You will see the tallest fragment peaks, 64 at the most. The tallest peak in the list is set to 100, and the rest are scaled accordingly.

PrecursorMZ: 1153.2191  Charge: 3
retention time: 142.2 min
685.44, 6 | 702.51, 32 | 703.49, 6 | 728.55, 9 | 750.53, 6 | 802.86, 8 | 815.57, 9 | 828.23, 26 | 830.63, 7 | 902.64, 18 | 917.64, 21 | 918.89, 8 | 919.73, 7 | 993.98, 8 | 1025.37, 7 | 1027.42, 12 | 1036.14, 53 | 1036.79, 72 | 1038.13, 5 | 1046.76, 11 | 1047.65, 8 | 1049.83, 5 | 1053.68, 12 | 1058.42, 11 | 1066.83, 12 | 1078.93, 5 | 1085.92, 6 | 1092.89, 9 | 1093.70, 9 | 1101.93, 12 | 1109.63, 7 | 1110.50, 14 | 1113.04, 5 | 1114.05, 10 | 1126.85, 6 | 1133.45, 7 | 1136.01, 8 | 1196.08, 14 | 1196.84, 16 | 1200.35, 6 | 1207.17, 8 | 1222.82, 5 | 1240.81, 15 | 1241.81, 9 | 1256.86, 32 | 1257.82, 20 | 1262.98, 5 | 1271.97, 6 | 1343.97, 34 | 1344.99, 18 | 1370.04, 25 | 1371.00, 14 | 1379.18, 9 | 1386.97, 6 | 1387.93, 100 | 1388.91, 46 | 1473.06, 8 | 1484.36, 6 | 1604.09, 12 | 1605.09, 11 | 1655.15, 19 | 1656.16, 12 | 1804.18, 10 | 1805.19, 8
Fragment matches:
702.51,y6
830.63,y7 +Q
917.64,y8 +S
1046.76,y9 +E
1256.86,y11 +PL
1343.97,y12 +S
1473.06,y13 +E
1604.09,y14 +M
802.86,y14++
1804.18,y16 +SI
902.64,y16++
1036.14,y19++ +PGI
1196.84,y22++ +SSF
750.53,b4
1066.83,b7 +NSD
1240.81,b9 +SS
1387.93,b10 +F
1655.15,b13 +PGI
828.23,b13++
993.98,b16++ +SIM
1058.42,b17++ +E
1101.93,b18++ +S
1027.42,y19-H2O++
1222.82,b9-H2O
1092.89,b18-H2O++
1370.04,b23-H2O++ or b10-H2O
703.49,y6 isotope
1047.65,y9 isotope
1241.81,b9 isotope
1257.82,y11 isotope
1344.99,y12 isotope
1388.91,b10 isotope
1605.09,y14 isotope
1656.16,b13 isotope
1805.19,y16 isotope
Candidate peptides:
  [+304.2071]-NISMNSDSSFPGISIMESPLESQPLDSDR: confident
Precursor error: +0.1 ppm
Intensity explained: 69%
Cleavages seen: 13 of 28
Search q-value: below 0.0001
Protein: Serine/threonine-protein kinase greatwall (MASTL, Q96GX5)
Organism: Homo sapiens
Order taken from the database: N1-M4, N5-D7, P11-I13, S14-I15, P19-L20, P24-R29

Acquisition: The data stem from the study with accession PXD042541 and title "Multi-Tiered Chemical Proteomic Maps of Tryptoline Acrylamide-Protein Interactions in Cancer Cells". The sample derives from Homo sapiens. Sample details: strain: Ramos; material: cells. The peptides result from digestion with trypsin. Fragmentation | CID. Fragments were measured at unit resolution, so match them within 0.5 m/z.